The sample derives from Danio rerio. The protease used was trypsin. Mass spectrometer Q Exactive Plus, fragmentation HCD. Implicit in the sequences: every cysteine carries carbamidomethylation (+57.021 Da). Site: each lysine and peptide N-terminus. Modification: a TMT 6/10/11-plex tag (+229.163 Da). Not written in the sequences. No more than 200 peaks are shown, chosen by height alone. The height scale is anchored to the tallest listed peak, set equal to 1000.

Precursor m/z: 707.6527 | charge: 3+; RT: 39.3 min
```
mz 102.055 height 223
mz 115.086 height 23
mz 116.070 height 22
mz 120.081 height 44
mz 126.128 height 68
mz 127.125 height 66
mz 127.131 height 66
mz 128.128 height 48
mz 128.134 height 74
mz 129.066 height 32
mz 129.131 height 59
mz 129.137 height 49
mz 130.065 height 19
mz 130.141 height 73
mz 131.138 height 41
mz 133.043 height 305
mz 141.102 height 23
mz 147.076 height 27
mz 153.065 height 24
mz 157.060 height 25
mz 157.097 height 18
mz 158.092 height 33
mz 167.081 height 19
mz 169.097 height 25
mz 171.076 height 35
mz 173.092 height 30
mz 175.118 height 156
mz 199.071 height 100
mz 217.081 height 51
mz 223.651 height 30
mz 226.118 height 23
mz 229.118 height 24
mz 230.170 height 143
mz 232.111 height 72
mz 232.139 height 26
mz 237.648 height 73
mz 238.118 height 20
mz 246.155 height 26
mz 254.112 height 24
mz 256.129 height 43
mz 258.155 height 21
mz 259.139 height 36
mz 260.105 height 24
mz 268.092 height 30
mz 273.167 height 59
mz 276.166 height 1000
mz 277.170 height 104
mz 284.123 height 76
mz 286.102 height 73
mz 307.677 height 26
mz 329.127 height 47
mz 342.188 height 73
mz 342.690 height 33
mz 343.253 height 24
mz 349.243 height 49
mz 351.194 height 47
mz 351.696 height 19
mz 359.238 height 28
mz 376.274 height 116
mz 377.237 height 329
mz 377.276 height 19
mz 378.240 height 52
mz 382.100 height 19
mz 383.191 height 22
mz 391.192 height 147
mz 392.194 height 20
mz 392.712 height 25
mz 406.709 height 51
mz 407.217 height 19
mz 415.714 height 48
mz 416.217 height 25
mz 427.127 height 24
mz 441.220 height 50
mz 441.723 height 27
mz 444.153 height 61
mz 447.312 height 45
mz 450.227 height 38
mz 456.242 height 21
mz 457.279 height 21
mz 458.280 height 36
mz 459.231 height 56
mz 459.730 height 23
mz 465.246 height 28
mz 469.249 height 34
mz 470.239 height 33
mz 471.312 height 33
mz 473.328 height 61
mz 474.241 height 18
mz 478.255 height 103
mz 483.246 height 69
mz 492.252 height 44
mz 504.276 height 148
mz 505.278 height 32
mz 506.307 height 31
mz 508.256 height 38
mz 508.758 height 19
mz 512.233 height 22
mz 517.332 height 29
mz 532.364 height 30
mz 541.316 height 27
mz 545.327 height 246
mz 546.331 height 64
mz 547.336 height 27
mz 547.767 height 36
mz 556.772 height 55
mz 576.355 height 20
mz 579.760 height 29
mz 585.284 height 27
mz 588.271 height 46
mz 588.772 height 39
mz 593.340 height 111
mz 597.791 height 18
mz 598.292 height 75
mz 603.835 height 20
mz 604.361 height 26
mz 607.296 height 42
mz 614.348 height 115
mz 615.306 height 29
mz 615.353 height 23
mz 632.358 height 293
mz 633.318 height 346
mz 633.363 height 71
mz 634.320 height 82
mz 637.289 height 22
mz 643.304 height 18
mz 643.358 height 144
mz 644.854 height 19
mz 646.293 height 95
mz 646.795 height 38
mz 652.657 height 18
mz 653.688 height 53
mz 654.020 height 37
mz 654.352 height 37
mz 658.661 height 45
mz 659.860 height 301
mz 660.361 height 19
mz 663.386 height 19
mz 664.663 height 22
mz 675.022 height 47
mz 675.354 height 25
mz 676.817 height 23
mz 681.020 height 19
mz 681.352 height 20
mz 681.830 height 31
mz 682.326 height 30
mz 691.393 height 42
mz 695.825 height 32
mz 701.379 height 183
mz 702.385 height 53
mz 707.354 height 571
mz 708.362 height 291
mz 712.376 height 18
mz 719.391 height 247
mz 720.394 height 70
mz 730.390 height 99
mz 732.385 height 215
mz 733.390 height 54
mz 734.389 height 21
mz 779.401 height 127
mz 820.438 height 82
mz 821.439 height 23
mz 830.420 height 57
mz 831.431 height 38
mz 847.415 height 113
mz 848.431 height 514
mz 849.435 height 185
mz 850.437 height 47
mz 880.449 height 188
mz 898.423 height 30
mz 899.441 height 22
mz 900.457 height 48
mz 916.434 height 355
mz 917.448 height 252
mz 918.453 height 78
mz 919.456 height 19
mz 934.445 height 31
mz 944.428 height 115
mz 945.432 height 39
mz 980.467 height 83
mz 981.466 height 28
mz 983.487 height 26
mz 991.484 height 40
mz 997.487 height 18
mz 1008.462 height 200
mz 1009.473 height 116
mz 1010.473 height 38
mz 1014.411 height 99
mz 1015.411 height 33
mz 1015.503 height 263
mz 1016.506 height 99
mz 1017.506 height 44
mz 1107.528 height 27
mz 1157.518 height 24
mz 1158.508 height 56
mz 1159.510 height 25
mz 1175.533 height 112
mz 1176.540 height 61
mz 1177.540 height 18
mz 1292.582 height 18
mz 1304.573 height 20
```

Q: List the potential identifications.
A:
1. FPASSECVS[Phospho]DVELDTR (confidence 99%)

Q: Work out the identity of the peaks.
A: 102.06 = Imm-E, 120.08 = Imm-F, 126.13 = reporter ion, 127.13 = reporter ion, 127.13 = reporter ion, 128.13 = reporter ion, 128.13 = reporter ion, 129.13 = reporter ion, 129.14 = reporter ion, 130.14 = reporter ion, 131.14 = reporter ion, 133.04 = Imm-C(cam), 141.10 = int(PA-CO), 158.09 = y1-NH3, 169.10 = int(PA), 175.12 = y1, 199.07 = int(SE-H2O), 217.08 = int(SE), 229.12 = int(VE), 230.17 = whole tag, 232.11 = int(CV-CO), 238.12 = int(PAS-H2O), 256.13 = int(PAS), 258.16 = y2-H2O, 259.14 = y2-NH3, 260.11 = int(CV), 276.17 = y2, 277.17 = y2 isotope, 349.24 = a1, 377.24 = b1, 378.24 = b1 isotope, 382.10 = int(VS[Phospho]D), 391.19 = y3, 392.19 = y3 isotope, 504.28 = y4, 505.28 = y4 isotope, 508.26 = y9-H3PO4++, 508.76 = y9-H3PO4++ isotope, 517.33 = a3, 545.33 = b3, 546.33 = b3 isotope, 547.34 = b3 2nd isotope, 588.27 = y10-H3PO4++, 588.77 = y10-H3PO4++ isotope, 604.36 = a4, 614.35 = b4-H2O, 615.31 = y5-H2O, 615.35 = b4-H2O isotope, 632.36 = b4, 633.32 = y5, 633.36 = b4 isotope, 634.32 = y5 isotope, 691.39 = a5, 701.38 = b5-H2O, 702.39 = b5-H2O isotope, 719.39 = b5, 720.39 = b5 isotope, 732.39 = y6, 733.39 = y6 isotope, 734.39 = y6 2nd isotope, 820.44 = a6, 821.44 = a6 isotope, 830.42 = b6-H2O, 831.43 = b6-H2O isotope, 847.42 = y7, 848.43 = b6, 849.44 = b6 isotope, 850.44 = b6 2nd isotope, 916.43 = y8-H3PO4, 980.47 = a7, 981.47 = a7 isotope, 1008.46 = b7, 1009.47 = b7 isotope, 1010.47 = b7 2nd isotope, 1014.41 = y8, 1015.41 = y8 isotope, 1015.50 = y9-H3PO4, 1016.51 = y9-H3PO4 isotope, 1017.51 = y9-H3PO4 2nd isotope, 1107.53 = b8, 1175.53 = y10-H3PO4, 1176.54 = y10-H3PO4 isotope, 1177.54 = y10-H3PO4 2nd isotope, 1304.57 = y11-H3PO4

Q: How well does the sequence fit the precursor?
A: The theoretical value, m/z 707.6518, yields a relative error of +1.3 ppm.

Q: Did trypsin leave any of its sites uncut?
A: None present.

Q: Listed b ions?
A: b1, b3, b4, b5, b6, b7 and b8.